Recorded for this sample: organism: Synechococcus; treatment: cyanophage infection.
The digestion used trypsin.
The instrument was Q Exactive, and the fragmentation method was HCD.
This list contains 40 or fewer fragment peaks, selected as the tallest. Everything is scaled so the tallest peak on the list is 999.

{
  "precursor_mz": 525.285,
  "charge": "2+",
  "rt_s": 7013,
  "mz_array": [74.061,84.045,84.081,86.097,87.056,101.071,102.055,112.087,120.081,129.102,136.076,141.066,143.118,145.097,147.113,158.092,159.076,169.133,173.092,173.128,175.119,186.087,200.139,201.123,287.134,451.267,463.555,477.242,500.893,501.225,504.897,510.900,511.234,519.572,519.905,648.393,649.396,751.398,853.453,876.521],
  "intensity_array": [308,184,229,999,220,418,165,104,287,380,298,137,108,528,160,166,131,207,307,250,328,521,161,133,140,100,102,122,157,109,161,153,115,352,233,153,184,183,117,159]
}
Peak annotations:
74.061	immonium T
84.045	immonium E-18
84.081	immonium K-17
86.097	immonium L/I
87.056	immonium N
101.071	a1
102.055	immonium E
120.081	immonium F
129.102	y1-18
147.113	y1
158.092	a2
186.087	b2
751.398	y6
Top candidate: (+57.02)-AGILETNFK (35%)
Neutral mass: 1048.555 Da